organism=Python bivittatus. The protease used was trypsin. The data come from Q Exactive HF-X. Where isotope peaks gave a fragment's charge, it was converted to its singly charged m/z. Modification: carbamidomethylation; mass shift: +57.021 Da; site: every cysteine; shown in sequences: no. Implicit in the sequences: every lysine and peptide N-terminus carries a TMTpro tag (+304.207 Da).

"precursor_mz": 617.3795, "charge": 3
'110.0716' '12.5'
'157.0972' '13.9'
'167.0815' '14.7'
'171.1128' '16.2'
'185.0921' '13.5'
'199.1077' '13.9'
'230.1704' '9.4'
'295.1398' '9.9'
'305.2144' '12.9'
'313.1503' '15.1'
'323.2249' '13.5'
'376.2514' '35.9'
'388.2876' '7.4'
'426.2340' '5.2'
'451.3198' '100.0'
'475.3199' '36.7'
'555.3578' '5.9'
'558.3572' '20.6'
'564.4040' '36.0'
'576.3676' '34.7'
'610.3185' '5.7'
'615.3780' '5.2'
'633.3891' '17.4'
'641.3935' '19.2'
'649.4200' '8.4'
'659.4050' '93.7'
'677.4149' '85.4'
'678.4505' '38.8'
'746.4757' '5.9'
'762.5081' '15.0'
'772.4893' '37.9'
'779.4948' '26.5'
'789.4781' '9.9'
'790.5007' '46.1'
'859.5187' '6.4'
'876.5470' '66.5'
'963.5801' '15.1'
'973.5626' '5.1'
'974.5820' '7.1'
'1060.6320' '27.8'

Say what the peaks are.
{"451.32": "y1 +K", "564.40": "y2 +L", "678.45": "y3 +N", "779.49": "y4 +T", "876.55": "y5 +P", "963.58": "y6 +S", "1060.63": "y7 +P", "376.25": "b1 +A", "475.32": "b2 +V", "576.37": "b3 +T", "677.41": "b4 +T", "790.50": "b5 +I", "974.58": "b7 +PS", "859.52": "y5-17", "558.36": "b3-18", "659.41": "b4-18", "772.49": "b5-18", "649.42": "a4", "762.51": "a5", "157.10": "PS-28 internal", "167.08": "PS-18 internal", "171.11": "PT-28 internal", "185.09": "PS internal", "199.11": "PT internal", "295.14": "PTN-18 internal", "313.15": "PTN internal", "426.23": "PTNL internal", "610.32": "PSPTNL internal", "305.21": "whole tag"}

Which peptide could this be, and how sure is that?
AVTTIPSPTNLK
Assignment confidence: confident

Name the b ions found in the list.
b1, b2, b3, b4, b5 and b7.

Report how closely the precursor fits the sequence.
theoretical_mz=617.3796; error=-0.2 ppm.

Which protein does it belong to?
Fibronectin (FN1, A0A9F2Q3J3), residues 1628 to 1639.